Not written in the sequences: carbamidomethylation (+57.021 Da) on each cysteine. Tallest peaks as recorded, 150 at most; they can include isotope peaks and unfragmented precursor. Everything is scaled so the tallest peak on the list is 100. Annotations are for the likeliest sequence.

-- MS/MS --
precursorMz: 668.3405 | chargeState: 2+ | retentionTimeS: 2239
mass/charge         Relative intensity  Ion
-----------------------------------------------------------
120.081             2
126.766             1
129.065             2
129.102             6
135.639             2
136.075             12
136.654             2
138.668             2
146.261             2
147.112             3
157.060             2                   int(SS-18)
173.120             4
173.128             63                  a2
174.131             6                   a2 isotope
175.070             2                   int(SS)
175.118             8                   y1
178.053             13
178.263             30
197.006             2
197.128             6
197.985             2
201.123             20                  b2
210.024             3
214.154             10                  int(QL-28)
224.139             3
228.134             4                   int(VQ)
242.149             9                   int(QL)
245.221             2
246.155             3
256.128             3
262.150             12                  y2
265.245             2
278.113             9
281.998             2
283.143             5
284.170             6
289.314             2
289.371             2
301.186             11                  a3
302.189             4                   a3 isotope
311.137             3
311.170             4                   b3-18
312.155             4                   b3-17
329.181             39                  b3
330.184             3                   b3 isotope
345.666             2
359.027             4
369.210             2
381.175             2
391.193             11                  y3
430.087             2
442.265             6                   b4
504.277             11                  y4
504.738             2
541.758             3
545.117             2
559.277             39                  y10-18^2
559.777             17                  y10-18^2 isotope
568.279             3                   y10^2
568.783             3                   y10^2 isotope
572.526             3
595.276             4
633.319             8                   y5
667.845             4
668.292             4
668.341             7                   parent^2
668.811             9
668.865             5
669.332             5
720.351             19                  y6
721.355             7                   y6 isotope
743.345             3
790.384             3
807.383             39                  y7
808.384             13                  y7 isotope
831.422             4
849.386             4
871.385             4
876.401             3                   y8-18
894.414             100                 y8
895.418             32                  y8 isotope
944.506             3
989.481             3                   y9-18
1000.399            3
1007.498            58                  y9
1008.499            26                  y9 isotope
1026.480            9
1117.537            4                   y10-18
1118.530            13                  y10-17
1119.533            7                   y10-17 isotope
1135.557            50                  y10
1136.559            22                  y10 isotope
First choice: TVQLSSSELESR (0.99)
Mods: none
Molecular formula: C54H94N16O23
Monoisotopic mass: 1334.6678 Da
Mass error: -1.0 ppm
Intensity explained: 76%
Bonds covered: 10 of 11
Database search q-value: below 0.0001
Stretches of unproven order: T1-V2

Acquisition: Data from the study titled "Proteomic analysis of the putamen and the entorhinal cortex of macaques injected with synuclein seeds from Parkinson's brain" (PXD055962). Recorded for this sample: organism: Papio (baboon). The protein sample was treated with trypsin for digestion. The fragmentation method was HCD, and the measurements were made on Orbitrap Fusion Lumos.